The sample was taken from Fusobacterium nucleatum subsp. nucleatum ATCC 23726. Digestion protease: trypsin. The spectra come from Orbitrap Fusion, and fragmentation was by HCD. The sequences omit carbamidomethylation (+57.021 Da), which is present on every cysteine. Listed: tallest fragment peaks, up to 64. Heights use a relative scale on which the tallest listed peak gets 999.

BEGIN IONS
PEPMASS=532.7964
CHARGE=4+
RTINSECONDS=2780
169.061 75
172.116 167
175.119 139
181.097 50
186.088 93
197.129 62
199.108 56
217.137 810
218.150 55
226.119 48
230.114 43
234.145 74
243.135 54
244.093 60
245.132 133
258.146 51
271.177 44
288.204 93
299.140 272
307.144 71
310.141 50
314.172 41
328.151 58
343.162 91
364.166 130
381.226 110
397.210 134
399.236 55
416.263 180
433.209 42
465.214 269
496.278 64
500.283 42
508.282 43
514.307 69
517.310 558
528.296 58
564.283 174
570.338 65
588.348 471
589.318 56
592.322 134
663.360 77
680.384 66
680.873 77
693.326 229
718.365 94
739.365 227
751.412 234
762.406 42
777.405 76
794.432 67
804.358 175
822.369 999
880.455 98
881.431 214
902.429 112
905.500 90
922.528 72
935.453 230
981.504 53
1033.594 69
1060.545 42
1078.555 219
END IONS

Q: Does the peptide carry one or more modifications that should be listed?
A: Nope.

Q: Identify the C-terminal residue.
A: R = arginine.

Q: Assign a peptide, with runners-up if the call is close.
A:
  QIRPNANKKPTEYATQLR, probability 0.99

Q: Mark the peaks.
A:
175.119: y1
271.177: y2-17
288.204: y2
310.141: internal PTE-18
328.151: internal PTE
381.226: b3-17
399.236: y3-17
416.263: y3
500.283: y4-17
517.310: y4
528.296: prec-18(4+)
570.338: y5-18
588.348: y5
592.322: b5-17
663.360: b6-17
680.384: b6
680.873: b12-17(2+)
751.412: y6
762.406: b13-17(2+)
777.405: b7-17
794.432: b7
880.455: y7
905.500: b8-17
922.528: b8
981.504: y8
1033.594: b9-17
1060.545: y9-18
1078.555: y9
Further peaks fit a co-eluting peptide: MIEEVTGCK (2+, m/z 533.75): b2 245.132, y2 307.144, y3 364.166, y4 465.214, y5 564.283, y6 693.326, y7 822.369, y8 935.453